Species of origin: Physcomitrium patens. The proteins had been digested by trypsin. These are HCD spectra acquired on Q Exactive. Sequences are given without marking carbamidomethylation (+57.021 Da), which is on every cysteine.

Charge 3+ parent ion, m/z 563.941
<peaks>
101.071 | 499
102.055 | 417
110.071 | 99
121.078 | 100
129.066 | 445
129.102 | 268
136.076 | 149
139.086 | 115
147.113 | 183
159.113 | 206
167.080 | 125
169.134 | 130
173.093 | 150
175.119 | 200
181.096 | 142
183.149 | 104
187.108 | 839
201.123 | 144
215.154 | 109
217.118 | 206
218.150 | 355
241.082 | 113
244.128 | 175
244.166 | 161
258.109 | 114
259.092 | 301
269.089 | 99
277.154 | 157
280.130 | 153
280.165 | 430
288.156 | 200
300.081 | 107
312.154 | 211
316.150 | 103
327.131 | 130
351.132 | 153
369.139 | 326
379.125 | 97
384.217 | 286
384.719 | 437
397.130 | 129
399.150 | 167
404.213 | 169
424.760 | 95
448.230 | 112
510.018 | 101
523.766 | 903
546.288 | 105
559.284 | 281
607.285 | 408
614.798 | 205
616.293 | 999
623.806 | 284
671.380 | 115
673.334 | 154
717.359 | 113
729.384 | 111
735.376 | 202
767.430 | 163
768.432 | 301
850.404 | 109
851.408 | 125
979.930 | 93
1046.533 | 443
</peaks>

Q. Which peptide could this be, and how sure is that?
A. GAESVEAPVDKPYGDR
How sure: 0.99

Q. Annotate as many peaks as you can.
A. y1 (175.119), y5 (607.285), y6 (735.376), y7 (850.404), y9 (1046.533), y9(2+) (523.766), y10(2+) (559.284), y11(2+) (623.806), y12(2+) (673.334), b2 (129.066), b3 (258.109), y6-H2O (717.359), y11-H2O(2+) (614.798), b4-H2O (327.131), a2 (101.071), PVD internal (312.154), ESV internal (316.150), Imm-E (102.055), Imm-Y (136.076)

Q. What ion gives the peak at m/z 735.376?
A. m/z 735.376 = y6; the last 6 residues (KPYGDR), charge 1+.